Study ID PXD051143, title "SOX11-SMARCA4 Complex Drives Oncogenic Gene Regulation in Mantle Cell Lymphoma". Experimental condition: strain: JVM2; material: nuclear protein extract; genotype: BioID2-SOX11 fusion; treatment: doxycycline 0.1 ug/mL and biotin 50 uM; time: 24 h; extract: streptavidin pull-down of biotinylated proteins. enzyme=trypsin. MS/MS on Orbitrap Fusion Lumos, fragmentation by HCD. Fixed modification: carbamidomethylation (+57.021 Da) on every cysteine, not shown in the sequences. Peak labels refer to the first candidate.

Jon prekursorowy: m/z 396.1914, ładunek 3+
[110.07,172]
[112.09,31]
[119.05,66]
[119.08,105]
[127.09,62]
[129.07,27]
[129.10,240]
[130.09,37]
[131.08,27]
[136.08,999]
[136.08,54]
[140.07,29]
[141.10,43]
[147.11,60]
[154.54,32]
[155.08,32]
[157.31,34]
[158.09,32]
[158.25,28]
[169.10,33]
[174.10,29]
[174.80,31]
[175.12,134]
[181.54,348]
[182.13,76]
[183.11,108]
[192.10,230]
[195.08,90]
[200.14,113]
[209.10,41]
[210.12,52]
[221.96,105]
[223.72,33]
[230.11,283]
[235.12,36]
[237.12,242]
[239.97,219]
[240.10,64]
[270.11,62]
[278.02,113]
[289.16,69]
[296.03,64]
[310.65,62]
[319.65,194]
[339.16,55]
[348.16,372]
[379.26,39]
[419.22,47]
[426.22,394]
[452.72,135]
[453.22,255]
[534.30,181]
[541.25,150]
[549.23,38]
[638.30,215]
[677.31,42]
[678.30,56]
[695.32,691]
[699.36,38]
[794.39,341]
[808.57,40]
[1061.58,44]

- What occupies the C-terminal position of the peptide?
  Arginine [R].

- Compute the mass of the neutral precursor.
  1185.552 Da, calculated as (m/z − 1.00728) × 3.

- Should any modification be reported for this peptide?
  Modifications to report: none.

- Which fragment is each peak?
  110.07: imm. H; 112.09: imm. R-NH3; 127.09: GP-CO internal; 136.08: imm. Y; 155.08: GP internal; 158.09: y1-NH3; 175.12: y1; 230.11: TQ internal; 237.12: a2; 270.11: GPD internal; 289.16: y2; 310.65: y5-H2O^2; 319.65: y5^2; 339.16: y6-H2O^2; 348.16: y6^2; 426.22: y3; 452.72: y8-H2O^2; 453.22: y8-NH3^2; 541.25: y4; 638.30: y5; 677.31: y6-H2O; 678.30: y6-NH3; 695.32: y6; 794.39: y7

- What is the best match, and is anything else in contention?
  1. YTQVGPDHNR [secure, 99%]